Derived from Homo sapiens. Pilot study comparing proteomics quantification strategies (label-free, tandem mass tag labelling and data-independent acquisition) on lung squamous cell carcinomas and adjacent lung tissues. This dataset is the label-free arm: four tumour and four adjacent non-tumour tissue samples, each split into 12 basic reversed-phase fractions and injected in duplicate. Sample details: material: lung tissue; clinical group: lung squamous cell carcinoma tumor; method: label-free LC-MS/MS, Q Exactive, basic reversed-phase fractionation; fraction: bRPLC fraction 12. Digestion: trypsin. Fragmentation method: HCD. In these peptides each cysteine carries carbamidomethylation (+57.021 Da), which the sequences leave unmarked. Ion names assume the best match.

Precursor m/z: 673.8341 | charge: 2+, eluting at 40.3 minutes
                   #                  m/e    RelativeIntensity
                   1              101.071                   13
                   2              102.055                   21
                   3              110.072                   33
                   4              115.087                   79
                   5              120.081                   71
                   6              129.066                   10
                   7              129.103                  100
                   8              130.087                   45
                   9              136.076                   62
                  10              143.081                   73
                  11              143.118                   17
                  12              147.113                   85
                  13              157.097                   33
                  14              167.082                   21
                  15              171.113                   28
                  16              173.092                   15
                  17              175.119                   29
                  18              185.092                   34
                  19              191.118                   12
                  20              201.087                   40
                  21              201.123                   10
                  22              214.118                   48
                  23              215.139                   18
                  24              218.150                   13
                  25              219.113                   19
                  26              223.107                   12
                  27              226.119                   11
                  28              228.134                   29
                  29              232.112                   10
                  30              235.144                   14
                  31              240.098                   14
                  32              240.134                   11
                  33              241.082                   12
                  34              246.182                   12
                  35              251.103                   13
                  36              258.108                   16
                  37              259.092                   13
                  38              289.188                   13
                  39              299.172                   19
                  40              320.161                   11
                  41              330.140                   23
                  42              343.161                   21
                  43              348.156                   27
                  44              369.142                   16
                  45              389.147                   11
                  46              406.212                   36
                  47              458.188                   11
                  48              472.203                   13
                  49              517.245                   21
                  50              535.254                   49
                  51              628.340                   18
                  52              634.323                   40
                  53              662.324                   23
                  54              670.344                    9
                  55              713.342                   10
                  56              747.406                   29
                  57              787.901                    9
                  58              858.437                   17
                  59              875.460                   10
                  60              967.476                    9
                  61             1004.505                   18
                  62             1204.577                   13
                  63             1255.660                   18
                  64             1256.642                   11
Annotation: 147.113 (y1) | 246.182 (y2) | 406.212 (y3) | 535.254 (y4) | 634.323 (y5) | 747.406 (y6) | 875.460 (y7) | 1004.505 (y8) | 1204.577 (y10) | 143.081 (b1) | 214.118 (b2) | 343.161 (b3) | 472.203 (b4) | 713.342 (b6) | 129.103 (y1-H2O) | 130.087 (y1-NH3) | 517.245 (y4-H2O) | 858.437 (y7-NH3) | 115.087 (a1) | 389.147 (int(VEC)) | 458.188 (int(AEEQ)) | 101.071 (Q immonium) | 102.055 (E immonium)
Match: [Carbamyl]-VAEEQLVECVK (0.99)
PTMs: carbamylation on the N-terminus; Elemental formula: C56H95N15O21S; Theoretical neutral mass: 1345.6548 Da; Error: -0.8 ppm; Share of listed intensity explained: 48%; Bond coverage: 10 of 10; Protein: Plasmalemma vesicle-associated protein (PLVAP, Q9BX97); Species: Homo sapiens; Residues whose order the peaks leave open: none